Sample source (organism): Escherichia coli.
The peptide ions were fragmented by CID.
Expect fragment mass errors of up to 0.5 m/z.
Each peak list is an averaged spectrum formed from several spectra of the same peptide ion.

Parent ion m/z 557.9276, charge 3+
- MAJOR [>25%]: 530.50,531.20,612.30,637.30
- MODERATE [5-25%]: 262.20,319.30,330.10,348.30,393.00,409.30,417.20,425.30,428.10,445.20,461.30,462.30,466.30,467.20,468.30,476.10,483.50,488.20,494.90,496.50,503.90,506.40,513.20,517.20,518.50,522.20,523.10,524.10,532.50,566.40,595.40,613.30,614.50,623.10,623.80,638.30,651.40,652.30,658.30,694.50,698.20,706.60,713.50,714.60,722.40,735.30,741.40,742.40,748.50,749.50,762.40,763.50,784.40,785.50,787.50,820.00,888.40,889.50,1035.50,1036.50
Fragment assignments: [(262.20, "y2"), (319.30, "y5²⁺"), (393.00, "y6²⁺"), (425.30, "y3"), (428.10, "b4"), (445.20, "b8²⁺"), (466.30, "y7²⁺"), (530.50, "y8²⁺"), (566.40, "y9²⁺"), (595.40, "b6-NH3"), (612.30, "b6"), (613.30, "b6 M+1"), (623.10, "y10²⁺"), (637.30, "y5"), (638.30, "y5 M+1"), (658.30, "y11²⁺"), (713.50, "y12-H2O²⁺"), (722.40, "y12²⁺"), (741.40, "b7"), (784.40, "y6"), (785.50, "y6 M+1"), (888.40, "b8"), (889.50, "b8 M+1"), (1035.50, "b9"), (1036.50, "b9 M+1")]
Sequences that fit:
* LDQALAEM[+15.9949]FPDYSR, secure, 99%
Modifications: oxidation on M8; Elemental formula: C73H110N18O25S; Calculated mass: 1670.7610 Da; Explained intensity: 60%; Bonds covered: 10 of 13; Species: Escherichia coli